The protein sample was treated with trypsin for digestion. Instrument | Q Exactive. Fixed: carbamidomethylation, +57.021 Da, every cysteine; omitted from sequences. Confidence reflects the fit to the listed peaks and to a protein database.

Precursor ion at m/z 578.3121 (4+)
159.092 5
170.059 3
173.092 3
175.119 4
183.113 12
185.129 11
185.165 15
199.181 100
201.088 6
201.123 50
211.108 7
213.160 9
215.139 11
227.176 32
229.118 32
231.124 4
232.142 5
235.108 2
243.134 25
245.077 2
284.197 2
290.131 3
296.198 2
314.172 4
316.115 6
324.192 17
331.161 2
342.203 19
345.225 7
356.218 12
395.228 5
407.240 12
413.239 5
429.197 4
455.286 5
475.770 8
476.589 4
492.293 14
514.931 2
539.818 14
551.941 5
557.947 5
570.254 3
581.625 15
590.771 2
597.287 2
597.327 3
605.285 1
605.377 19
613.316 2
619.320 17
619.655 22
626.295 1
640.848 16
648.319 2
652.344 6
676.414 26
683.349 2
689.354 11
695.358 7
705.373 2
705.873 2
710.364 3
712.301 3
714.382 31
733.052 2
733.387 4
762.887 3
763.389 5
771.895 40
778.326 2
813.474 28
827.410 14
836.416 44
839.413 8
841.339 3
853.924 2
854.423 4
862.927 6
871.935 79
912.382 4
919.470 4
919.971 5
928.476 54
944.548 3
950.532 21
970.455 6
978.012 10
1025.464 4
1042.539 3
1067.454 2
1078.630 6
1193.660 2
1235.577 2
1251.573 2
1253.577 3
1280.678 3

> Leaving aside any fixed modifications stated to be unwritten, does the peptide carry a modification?
No, there is none to report.

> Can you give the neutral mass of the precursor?
From (m/z − 1.00728) × 4 we get 2309.219 Da.

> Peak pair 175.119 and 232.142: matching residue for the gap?
The gap equals 57.023 and corresponds to glycine (G), which has a residue mass of 57.021.

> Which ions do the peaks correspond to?
int AE-CO at 173.092, y1 at 175.119, int LA at 185.129, int VL-CO at 185.165, a2 at 199.181, int AE at 201.088, int EV-CO at 201.123, int EV-H2O at 211.108, int VL at 213.160, int IE-CO at 215.139, b2 at 227.176, int EV at 229.118, y2 at 232.142, int FS at 235.108, int IE at 243.134, int ED at 245.077, int VLA at 284.197, int LAE at 314.172, int AED at 316.115, int IEV-H2O at 324.192, int SDK at 331.161, int IEV at 342.203, y3 at 345.225, b3 at 356.218, y7 2+ at 407.240, int EVLA at 413.239, int LAED at 429.197, b4 at 455.286, y8 2+ at 475.770, y12 3+ at 476.589, y4 at 492.293, y13 3+ at 514.931, y9 2+ at 539.818, y14 3+ at 557.947, y15 3+ at 581.625, y10 2+ at 597.327, y5 at 605.377, y16 3+ at 619.320, y16 3+ isotope at 619.655, y11 2+ at 640.848, y17 3+ at 652.344, y6 at 676.414, y18 3+ at 695.358, y12-H2O 2+ at 705.373, y12-NH3 2+ at 705.873, y12 2+ at 714.382, y19 3+ at 733.052, y19 3+ isotope at 733.387, y13-H2O 2+ at 762.887, y13-NH3 2+ at 763.389, y13 2+ at 771.895, y7 at 813.474, y14-H2O 2+ at 827.410, y14 2+ at 836.416, y15-H2O 2+ at 862.927, y15 2+ at 871.935, y16-H2O 2+ at 919.470, y16-NH3 2+ at 919.971, y16 2+ at 928.476, y8 at 950.532, y17 2+ at 978.012, y18 2+ at 1042.539, y9 at 1078.630, y10 at 1193.660, y11 at 1280.678

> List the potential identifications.
IIEVLAEDFSDKHHALFLGR (99%)